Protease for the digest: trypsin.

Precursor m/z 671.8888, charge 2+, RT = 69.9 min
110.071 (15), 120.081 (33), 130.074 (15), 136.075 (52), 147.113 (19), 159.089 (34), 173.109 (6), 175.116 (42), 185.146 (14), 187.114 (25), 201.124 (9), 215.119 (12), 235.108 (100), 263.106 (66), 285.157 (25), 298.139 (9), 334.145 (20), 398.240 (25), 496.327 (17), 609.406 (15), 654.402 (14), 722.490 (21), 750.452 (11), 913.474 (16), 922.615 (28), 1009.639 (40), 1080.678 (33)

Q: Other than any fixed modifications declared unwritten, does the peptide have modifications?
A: No modifications to list.

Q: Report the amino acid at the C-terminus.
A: Lysine [K].

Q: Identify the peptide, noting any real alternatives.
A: DFASSLLLHVLK (99%)

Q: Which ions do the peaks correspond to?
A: 147.113: y1+ | 496.327: y4+ | 609.406: y5+ | 722.490: y6+ | 922.615: y8+ | 1009.639: y9+ | 1080.678: y10+ | 263.106: b2+ | 334.145: b3+ | 235.108: a2+ | 201.124: int. SL | 110.071: imm(H) | 120.081: imm(F)

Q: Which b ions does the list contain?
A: b2 and b3.

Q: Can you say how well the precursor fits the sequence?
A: m/z calculated: 671.8901. Resulting error: -1.9 ppm.

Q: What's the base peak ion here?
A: m/z 235.108 is assigned as a2+, that is, the first 2 residues (DF), charge 1+, minus CO.

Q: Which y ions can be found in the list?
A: y1, y4, y5, y6, y8, y9 and y10.